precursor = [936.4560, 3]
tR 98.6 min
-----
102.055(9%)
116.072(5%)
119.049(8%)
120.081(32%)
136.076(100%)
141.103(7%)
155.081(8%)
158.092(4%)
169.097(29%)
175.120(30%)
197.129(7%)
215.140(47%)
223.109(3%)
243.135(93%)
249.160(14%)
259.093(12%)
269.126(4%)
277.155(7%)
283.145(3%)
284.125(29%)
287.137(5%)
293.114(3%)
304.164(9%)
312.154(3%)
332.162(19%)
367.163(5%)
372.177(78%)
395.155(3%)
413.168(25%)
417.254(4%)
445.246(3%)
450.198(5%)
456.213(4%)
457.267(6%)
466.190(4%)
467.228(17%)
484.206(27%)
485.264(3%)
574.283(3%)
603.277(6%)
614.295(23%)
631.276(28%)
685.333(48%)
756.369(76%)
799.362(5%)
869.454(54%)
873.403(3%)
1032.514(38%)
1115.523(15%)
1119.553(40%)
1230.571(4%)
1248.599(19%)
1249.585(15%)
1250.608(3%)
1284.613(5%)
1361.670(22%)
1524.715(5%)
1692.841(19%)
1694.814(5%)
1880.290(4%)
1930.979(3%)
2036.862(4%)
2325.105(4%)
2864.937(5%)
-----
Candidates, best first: {"LEEIPGEEAFPAYLESYIAAFYER": "99%"}
PTMs: none
Formula: C132H187N27O41
Theoretical neutral mass: 2806.3378 Da
Precursor error: +3.0 ppm
Cleavages seen: 15 of 23
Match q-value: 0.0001
Residues the ladder does not order: L1-E2, P5-F10, P11-Y13
Ion assignments: imm(E) (102.055); imm(F) (120.081); imm(Y) (136.076); internal PA-CO (141.103); internal PG (155.081); y1-NH3+ (158.092); internal PA (169.097); y1+ (175.120); a2+ (215.140); b2+ (243.135); internal YL-CO (249.160); internal EE (259.093); internal YL (277.155); internal PGE (284.125); y2-NH3+ (287.137); internal YE (293.114); y2+ (304.164); internal PAY (332.162); b3+ (372.177); internal PGEE (413.168); internal PAYL (445.246); y3-NH3+ (450.198); a4+ (457.267); y3+ (467.228); internal PGEEA (484.206); b4+ (485.264); y4+ (614.295); internal PGEEAF (631.276); y5+ (685.333); y6+ (756.369); y7+ (869.454); y8+ (1032.514); b10+ (1115.523); y9+ (1119.553); y10-H2O+ (1230.571); y10+ (1248.599); y11+ (1361.670); y14+ (1692.841)

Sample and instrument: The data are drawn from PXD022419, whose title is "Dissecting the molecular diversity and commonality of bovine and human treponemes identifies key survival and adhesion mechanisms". Proteolysis: trypsin. Acquired on Q Exactive.